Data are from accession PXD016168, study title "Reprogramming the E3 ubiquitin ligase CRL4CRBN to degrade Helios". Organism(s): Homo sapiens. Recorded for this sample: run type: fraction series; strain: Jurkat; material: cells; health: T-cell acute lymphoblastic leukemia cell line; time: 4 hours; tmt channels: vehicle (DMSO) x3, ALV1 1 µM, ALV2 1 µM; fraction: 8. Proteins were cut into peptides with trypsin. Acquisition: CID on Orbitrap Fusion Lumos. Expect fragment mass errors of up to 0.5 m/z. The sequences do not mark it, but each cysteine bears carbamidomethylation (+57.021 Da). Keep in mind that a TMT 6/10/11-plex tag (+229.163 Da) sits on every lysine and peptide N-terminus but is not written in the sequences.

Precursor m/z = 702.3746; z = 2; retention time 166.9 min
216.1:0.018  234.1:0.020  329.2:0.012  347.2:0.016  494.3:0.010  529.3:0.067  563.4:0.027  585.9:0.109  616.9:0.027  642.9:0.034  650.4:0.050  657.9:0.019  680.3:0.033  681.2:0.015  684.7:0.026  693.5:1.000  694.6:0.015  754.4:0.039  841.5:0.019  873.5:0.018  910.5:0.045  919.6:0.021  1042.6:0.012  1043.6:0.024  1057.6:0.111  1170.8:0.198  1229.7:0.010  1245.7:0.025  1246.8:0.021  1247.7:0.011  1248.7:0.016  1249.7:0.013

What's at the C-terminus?
Threonine [T].

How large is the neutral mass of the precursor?
1402.735 Da [(m/z − 1.00728) × 2].

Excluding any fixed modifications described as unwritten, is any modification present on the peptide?
Nope.

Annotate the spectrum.
y2 234.1, y3 347.2, y4 494.3, y6 754.4, b3 563.4, b4 650.4, b6 910.5, b7 1057.6, b8 1170.8, parent-H2O++ 693.5

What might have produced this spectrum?
1) GYISPYFINT [0.99]

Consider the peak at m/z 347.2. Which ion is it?
For m/z 347.2, the assignment is y3: the last 3 residues (INT), charge 1+.

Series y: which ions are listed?
y2, y3, y4 and y6.

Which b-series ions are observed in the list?
b3, b4, b6, b7 and b8.

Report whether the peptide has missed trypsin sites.
Zero.